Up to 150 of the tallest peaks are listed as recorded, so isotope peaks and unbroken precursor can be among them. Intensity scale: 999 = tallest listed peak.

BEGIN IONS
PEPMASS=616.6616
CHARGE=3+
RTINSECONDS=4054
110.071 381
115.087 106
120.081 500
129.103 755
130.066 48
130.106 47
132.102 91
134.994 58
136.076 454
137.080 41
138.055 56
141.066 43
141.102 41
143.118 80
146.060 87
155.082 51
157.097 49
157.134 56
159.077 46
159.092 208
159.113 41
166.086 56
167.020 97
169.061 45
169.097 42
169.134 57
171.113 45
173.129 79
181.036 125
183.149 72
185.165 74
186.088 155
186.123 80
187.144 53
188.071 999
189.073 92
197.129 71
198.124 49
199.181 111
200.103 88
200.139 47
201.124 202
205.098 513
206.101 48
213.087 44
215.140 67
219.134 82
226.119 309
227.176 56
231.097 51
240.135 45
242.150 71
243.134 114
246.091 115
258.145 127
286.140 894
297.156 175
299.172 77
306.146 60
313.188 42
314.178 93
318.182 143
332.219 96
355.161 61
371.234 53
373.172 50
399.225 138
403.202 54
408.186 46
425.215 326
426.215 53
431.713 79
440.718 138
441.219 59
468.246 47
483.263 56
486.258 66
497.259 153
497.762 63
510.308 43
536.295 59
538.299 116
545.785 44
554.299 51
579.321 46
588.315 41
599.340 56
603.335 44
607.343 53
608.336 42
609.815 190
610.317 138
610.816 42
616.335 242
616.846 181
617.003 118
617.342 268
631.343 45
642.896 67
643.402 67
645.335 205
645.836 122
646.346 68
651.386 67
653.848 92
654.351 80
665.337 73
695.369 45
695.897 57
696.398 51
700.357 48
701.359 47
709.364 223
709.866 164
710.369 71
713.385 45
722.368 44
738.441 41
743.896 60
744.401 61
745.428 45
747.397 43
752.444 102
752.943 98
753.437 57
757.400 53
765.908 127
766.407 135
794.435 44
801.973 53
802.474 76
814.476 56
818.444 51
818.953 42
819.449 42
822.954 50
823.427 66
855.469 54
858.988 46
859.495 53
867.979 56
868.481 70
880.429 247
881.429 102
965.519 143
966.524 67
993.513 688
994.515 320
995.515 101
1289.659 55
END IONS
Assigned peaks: Imm-H = 110.071, Imm-W = 159.092, y1 = 205.098, y1+i = 206.101, int. PQA = 297.156, int. AQL = 313.188, y2 = 318.182, b7-H2O^2 = 403.202, int. PQAQ = 425.215, int. PQAQ+i = 426.215, b8-H2O^2 = 431.713, b8^2 = 440.718, b8^2+i = 441.219, b9^2 = 497.259, b9^2+i = 497.762, b4 = 536.295, int. PQAQL = 538.299, b10^2 = 545.785, b11^2 = 609.815, b11^2+i = 610.317, b11^2+2i = 610.816, b12^2 = 645.335, b12^2+i = 645.836, int. PQAQLL = 651.386, b5 = 665.337, b13-H2O^2 = 700.357, b13^2 = 709.364, b13^2+i = 709.866, b13^2+2i = 710.369, b14^2 = 765.908, b14^2+i = 766.407, y7 = 855.469, b8 = 880.429, b8+i = 881.429, a9 = 965.519, a9+i = 966.524, b9 = 993.513, b9+i = 994.515, b9+2i = 995.515, b12 = 1289.659
Leading candidate: RHEIEGTGLPQAQLLW - 99%
Calculated monoisotopic mass: 1846.9690 Da; Error: -3.2 ppm; Cleavages seen: 10 of 15; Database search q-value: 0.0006; Protein match: Protein Niban 2 (NIBAN2, Q96TA1); Location: 45-60; Measured neutral mass: 1846.963 Da

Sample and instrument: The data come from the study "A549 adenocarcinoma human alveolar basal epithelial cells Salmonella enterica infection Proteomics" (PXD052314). The study's record names Escherichia coli and Homo sapiens. Sample conditions: strain: A549; material: cells. These peptides were analyzed without prior protease digestion. The fragmentation method was HCD, and the measurements were made on Orbitrap Exploris 480.